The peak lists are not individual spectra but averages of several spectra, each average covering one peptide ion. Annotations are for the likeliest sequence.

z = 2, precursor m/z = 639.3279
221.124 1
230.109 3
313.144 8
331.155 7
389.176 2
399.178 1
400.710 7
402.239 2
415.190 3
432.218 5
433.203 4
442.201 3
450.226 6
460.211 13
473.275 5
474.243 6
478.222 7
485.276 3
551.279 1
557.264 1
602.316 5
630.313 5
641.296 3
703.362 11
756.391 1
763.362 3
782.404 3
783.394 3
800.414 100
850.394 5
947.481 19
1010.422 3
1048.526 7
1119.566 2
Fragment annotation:
y4	402.239
y5 +A	473.275
y6 +E	602.316
y7 +T	703.362
y8 +P	800.414
y8 2+	400.710
y9 +F	947.481
y9 2+	474.243
y10 +T	1048.526
y11 +A	1119.566
b3 +TGA	230.109
b4 +T	331.155
b5 +F	478.222
y8-H2O	782.404
y8-NH3	783.394
y11-H2O 2+	551.279
b4-H2O	313.144
b5-H2O	460.211
b6-H2O	557.264
a5	450.226
precursor-H2O 2+	630.313
internal PTEA	399.178
Match: TGATFPTEAAVGR
Estimated probability: 0.99
PTMs: none
Chemical formula: C55H88N16O19
Cleavages seen: 8 of 12

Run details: Sample source (organism): Zea mays. Fragmented by CID.